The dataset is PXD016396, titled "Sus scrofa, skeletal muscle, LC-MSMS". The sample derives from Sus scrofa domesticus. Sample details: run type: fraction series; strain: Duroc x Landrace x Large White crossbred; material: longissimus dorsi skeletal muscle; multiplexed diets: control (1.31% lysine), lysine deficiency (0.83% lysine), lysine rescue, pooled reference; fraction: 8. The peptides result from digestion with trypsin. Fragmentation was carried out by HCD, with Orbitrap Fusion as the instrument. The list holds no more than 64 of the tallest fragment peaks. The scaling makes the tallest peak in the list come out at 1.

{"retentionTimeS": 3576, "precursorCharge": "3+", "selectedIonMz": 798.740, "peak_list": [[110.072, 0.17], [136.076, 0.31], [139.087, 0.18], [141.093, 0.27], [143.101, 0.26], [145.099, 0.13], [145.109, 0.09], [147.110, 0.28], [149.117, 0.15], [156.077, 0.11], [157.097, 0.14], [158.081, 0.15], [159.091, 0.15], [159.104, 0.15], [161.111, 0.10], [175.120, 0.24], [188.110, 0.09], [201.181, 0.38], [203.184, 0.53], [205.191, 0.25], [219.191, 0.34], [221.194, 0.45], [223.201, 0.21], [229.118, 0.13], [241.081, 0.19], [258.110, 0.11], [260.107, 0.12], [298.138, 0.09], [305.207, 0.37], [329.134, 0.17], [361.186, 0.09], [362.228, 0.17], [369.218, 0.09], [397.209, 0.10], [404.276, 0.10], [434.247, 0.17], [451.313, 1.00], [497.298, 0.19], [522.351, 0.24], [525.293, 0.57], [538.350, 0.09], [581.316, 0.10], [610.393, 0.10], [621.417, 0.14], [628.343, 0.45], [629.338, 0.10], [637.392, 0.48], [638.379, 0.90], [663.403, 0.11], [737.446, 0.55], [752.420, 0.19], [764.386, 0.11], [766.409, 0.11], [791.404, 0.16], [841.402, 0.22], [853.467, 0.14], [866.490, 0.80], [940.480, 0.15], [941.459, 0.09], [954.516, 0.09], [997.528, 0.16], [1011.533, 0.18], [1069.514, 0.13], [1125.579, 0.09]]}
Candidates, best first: {"(itraq8)-GYIVEMQEEGTTDWK(itraq8)": "99%"}
Monoisotopic mass: 2393.2034 Da | Matched intensity: 43%
Peak annotations: Y immonium 136.076, W immonium 159.091, VE internal 229.118, MQ internal 260.107, b(1) 362.228, y(1) 451.313, a(2) 497.298, b(2) 525.293, a(3) 610.393, y(2) 637.392, b(3) 638.379, b(4) 737.446, y(3) 752.420, y(4) 853.467, b(5) 866.490, y(5) 954.516, b(6) 997.528, y(6) 1011.533, b(7) 1125.579